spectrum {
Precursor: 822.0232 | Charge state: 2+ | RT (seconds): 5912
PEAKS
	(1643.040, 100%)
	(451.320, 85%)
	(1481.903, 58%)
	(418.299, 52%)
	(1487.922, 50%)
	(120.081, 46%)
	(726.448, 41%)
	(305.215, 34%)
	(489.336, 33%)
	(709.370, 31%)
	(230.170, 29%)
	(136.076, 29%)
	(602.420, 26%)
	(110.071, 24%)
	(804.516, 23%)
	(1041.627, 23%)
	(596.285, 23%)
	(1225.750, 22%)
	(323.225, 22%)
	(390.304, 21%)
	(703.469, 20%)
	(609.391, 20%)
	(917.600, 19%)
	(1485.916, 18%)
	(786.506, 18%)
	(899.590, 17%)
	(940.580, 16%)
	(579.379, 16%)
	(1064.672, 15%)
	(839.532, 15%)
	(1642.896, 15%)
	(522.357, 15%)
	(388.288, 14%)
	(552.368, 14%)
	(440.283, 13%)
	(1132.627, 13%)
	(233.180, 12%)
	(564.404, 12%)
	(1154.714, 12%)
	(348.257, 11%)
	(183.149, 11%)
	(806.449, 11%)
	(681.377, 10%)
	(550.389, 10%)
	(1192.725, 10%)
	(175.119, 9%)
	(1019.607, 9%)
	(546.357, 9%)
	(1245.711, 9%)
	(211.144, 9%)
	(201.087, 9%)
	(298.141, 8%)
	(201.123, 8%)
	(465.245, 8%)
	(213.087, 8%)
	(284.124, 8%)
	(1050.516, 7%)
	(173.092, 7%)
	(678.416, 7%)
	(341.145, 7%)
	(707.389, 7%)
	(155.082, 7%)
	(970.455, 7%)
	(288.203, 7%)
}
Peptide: [TMTpro]-IALTTIFQK[TMTpro]
Chance of being right: 99%
Could also be: n/a
PTMs: a TMTpro tag on the N-terminus and a TMTpro tag on K9
Calculated monoisotopic mass: 1642.0315 Da
Share of listed intensity explained: 52%
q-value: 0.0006
Specificity: one end was not made by the enzyme
Stretches of unproven order: none
Identified fragments: 1643.04 -> p | 451.32 -> y1 | 418.30 -> b1 | 120.08 -> immonium F | 726.45 -> y3 | 305.22 -> cleaved tag | 489.34 -> b2 | 602.42 -> b3 | 804.52 -> b5 | 1041.63 -> y6 | 1225.75 -> y8 | 390.30 -> a1 | 703.47 -> b4 | 917.60 -> b6 | 786.51 -> b5-H2O | 899.59 -> b6-H2O | 940.58 -> y5 | 579.38 -> y2 | 1064.67 -> b7 | 839.53 -> y4 | 1154.71 -> y7 | 1192.73 -> b8

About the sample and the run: The sample was taken from Rattus norvegicus. Conditions of this sample: material: hippocampus; time: young adult (8 weeks old at start); tmt mix: ethanol gavage and water gavage rats; fraction: 5. The digest was prepared with trypsin. The measurements were made on Q Exactive HF.